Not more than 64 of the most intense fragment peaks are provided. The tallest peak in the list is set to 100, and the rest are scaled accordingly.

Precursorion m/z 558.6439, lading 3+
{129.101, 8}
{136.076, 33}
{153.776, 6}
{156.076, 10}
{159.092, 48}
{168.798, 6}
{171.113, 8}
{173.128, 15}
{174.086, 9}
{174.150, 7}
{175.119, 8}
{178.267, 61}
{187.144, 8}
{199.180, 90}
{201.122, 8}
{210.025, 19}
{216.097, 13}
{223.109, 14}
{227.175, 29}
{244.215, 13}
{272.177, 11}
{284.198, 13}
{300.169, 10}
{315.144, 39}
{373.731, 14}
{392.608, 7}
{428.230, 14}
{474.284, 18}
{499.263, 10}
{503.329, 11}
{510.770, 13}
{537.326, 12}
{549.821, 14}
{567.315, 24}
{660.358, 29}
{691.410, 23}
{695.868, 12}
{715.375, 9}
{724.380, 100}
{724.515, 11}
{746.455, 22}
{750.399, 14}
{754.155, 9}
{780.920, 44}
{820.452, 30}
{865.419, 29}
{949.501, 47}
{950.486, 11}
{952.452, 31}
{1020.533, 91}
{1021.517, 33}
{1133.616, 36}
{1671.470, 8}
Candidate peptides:
- ILGAWLAEETSSLRK | 0.99
Molecular formula: C75H124N20O23
Precursor mass error: -3.0 ppm
Share of listed intensity explained: 63%
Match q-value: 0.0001
Protein: Neurochondrin (Ncdn, Q9Z0E0)
Location: 398-412
Measured neutral mass: 1672.910 Da
Order not shown by the fragments: T10-S11, S12-K15
Peak assignments:
| m/z | ion |
|---|---|
| 129.101 | y1-H2O |
| 159.092 | W immonium |
| 171.113 | internal-LG |
| 173.128 | internal-SL-CO |
| 199.180 | a2 |
| 201.122 | internal-SL |
| 227.175 | b2 |
| 272.177 | internal-WL-CO |
| 284.198 | b3 |
| 300.169 | internal-WL |
| 315.144 | internal-GAW |
| 428.230 | internal-LGAW |
| 503.329 | y4 |
| 510.770 | y9++ |
| 567.315 | y10++ |
| 660.358 | y11++ |
| 691.410 | y6 |
| 695.868 | y12++ |
| 715.375 | y13-H2O++ |
| 724.380 | y13++ |
| 780.920 | y14++ |
| 820.452 | y7 |
| 949.501 | y8 |
| 1020.533 | y9 |
| 1133.616 | y10 |
Likely co-fragmented peptide: YSDFEWLR, 2+, precursor 558.26. Ions: y1 175.119, y3 474.284, y5 750.399, y6 865.419, y7 952.452

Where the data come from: Species sampled: Mus musculus. Sample details: material: brain; time: adult; extract: 80S ribosome (monosome) proteins. Enzymatic digestion was performed using trypsin. Data were collected with HCD fragmentation on Orbitrap Fusion Lumos.